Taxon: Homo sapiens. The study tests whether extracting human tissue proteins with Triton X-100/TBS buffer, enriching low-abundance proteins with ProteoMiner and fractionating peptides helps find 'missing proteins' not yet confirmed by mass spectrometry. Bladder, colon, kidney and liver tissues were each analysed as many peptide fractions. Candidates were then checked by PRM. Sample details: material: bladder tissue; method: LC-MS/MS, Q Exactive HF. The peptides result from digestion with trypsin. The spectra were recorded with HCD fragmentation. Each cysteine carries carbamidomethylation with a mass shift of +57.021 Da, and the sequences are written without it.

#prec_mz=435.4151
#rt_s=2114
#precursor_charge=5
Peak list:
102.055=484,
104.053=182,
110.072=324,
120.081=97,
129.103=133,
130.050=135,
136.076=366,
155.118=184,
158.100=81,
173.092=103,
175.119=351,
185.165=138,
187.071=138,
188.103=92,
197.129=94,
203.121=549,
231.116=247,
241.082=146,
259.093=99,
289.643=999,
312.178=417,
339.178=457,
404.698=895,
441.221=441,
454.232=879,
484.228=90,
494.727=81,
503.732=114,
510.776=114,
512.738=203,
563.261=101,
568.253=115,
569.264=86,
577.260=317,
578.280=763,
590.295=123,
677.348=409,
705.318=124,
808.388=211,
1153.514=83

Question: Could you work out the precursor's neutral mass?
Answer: 2172.039 Da, found by subtracting 1.00728 from the m/z and multiplying the difference by 5.

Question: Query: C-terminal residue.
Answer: R (arginine).

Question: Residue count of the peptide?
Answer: Peptide length = 18 residues.

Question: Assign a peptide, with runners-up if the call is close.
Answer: {"NTHKVEEEGEIVMVHEHR": "confident"}

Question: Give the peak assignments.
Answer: y1 at 175.119 | y2 at 312.178 | y3 at 441.221 | y4 at 578.280 | y4 2+ at 289.643 | y5 at 677.348 | y5 2+ at 339.178 | y6 at 808.388 | y6 2+ at 404.698 | y7 2+ at 454.232 | y8 2+ at 510.776 | b8 2+ at 484.228 | b9 2+ at 512.738 | b10 at 1153.514 | b10 2+ at 577.260 | b9-H2O 2+ at 503.732 | b10-H2O 2+ at 568.253 | a2 at 188.103 | int. EG at 187.071 | int. VM-CO at 203.121 | int. VM at 231.116 | int. EE-H2O at 241.082 | int. EE at 259.093 | imm. E at 102.055 | imm. M at 104.053 | imm. H at 110.072

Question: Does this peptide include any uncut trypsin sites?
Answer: Yes: after K4 (1 in all).